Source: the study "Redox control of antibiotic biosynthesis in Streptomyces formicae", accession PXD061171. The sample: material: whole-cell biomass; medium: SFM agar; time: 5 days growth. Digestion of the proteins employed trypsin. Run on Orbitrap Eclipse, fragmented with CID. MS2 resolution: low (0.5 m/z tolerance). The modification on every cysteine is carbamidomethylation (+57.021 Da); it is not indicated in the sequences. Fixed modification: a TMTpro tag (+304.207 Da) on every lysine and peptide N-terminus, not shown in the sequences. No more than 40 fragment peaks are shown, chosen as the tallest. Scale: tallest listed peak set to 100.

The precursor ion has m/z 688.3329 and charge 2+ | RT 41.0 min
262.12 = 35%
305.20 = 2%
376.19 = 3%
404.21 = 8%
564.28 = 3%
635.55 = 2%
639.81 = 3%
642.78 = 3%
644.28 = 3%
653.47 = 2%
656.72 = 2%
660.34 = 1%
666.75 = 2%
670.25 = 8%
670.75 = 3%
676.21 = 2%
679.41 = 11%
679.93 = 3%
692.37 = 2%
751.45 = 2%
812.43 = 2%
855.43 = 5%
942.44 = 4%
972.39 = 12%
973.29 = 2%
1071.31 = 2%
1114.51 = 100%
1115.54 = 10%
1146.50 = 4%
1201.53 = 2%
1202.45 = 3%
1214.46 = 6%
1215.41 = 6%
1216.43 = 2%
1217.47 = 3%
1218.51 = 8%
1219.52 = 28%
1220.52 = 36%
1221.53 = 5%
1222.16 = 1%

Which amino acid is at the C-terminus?
R, that is, arginine.

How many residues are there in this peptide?
Number of residues: 10.

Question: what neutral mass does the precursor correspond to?
The calculation (m/z − 1.00728) × 2 returns 1374.651 Da.

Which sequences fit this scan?
VCAGYSGDSR
Estimated probability: 99%

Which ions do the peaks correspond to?
262.12 [y2], 972.39 [y9], 404.21 [b1], 564.28 [b2], 692.37 [b4], 855.43 [b5], 942.44 [b6], 1114.51 [b8], 1201.53 [b9], 376.19 [a1], 679.41 [precursor-H2O++], 973.29 [y9 13C], 1115.54 [b8 13C]

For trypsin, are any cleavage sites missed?
The peptide contains none.

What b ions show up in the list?
b1, b2, b4, b5, b6, b8 and b9.

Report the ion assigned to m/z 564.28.
The annotation at m/z 564.28 is b2, which stands for the first 2 residues (VC), charge 1+.

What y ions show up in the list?
y2 and y9.